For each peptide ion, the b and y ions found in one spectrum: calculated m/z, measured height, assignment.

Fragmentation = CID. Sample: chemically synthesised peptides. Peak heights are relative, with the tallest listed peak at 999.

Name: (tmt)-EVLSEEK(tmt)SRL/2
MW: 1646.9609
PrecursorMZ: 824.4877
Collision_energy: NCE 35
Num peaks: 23
288.203 10 y(2)+
359.213 480 b(1)+
375.235 50 y(3)+
431.271 40 y(5)++
458.281 440 b(2)+
539.309 40 y(7)++
571.365 390 b(3)+
595.851 40 y(8)++
637.374 70 b(7)++
645.385 619 y(9)++
658.397 170 b(4)+
680.890 80 b(8)++
732.493 509 y(4)+
758.940 999 b(9)++
787.440 400 b(5)+
861.536 460 y(5)+
916.482 380 b(6)+
990.578 140 y(6)+
1077.610 539 y(7)+
1190.694 420 y(8)+
1273.740 80 b(7)+
1289.763 340 y(9)+
1360.772 60 b(8)+

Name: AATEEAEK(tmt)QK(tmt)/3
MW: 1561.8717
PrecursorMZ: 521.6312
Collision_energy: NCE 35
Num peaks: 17
188.642 20 y(1)++
244.129 40 b(3)+
252.671 10 y(2)++
373.172 60 b(4)+
376.276 579 y(1)+
431.300 470 y(3)++
495.821 480 y(4)++
502.214 160 b(5)+
504.334 999 y(2)+
530.280 310 b(8)++
531.340 569 y(5)++
573.251 90 b(6)+
594.309 440 b(9)++
595.861 470 y(6)++
660.382 260 y(7)++
702.294 140 b(7)+
710.906 170 y(8)++

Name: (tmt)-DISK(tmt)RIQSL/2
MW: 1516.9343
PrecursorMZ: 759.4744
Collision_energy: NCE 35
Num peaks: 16
345.197 110 b(1)+
451.789 10 b(4)++
458.281 30 b(2)+
487.321 20 y(6)++
529.840 120 b(5)++
530.837 190 y(7)++
545.313 10 b(3)+
586.382 40 b(6)++
587.379 999 y(8)++
616.378 40 y(5)+
650.411 140 b(7)++
693.927 90 b(8)++
902.571 20 b(4)+
973.636 20 y(6)+
1060.668 70 y(7)+
1173.752 110 y(8)+

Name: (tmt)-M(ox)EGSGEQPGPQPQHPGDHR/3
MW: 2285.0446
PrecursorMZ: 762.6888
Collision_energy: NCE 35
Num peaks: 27
312.178 627 y(2)+
377.206 20 b(1)+
472.228 137 y(8)++
506.248 78 b(2)+
563.270 78 b(3)+
581.279 431 y(5)+
584.784 98 y(10)++
650.302 59 b(4)+
661.821 548 y(12)++
707.323 59 b(5)+
718.338 176 y(6)+
725.850 98 y(13)++
836.366 176 b(6)+
853.394 450 b(14)++
890.909 78 y(17)++
901.920 39 b(15)++
943.449 255 y(8)+
955.430 470 y(18)++
964.424 509 b(7)+
987.944 999 b(17)++
1056.474 235 b(18)++
1118.499 78 b(9)+
1168.561 20 y(10)+
1225.582 39 y(11)+
1322.635 59 y(12)+
1343.610 98 b(11)+
1568.721 39 b(13)+

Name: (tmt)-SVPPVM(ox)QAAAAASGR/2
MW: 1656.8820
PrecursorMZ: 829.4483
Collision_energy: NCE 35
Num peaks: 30
232.140 10 y(2)+
317.202 270 b(1)+
319.172 20 y(3)+
390.210 20 y(4)+
416.271 719 b(2)+
461.247 40 y(5)+
513.323 40 b(3)+
524.764 10 y(11)++
532.284 70 y(6)+
573.290 40 y(12)++
603.321 50 y(7)+
610.376 10 b(4)+
621.817 639 y(13)++
671.351 70 y(14)++
674.358 80 y(8)+
709.445 70 b(5)+
802.417 150 y(9)+
856.480 30 b(6)+
949.452 40 y(10)+
984.539 20 b(7)+
1048.520 10 y(11)+
1055.576 30 b(8)+
1126.613 30 b(9)+
1145.573 80 y(12)+
1197.650 20 b(10)+
1242.626 999 y(13)+
1268.687 30 b(11)+
1339.724 20 b(12)+
1341.694 60 y(14)+
1483.778 50 b(14)+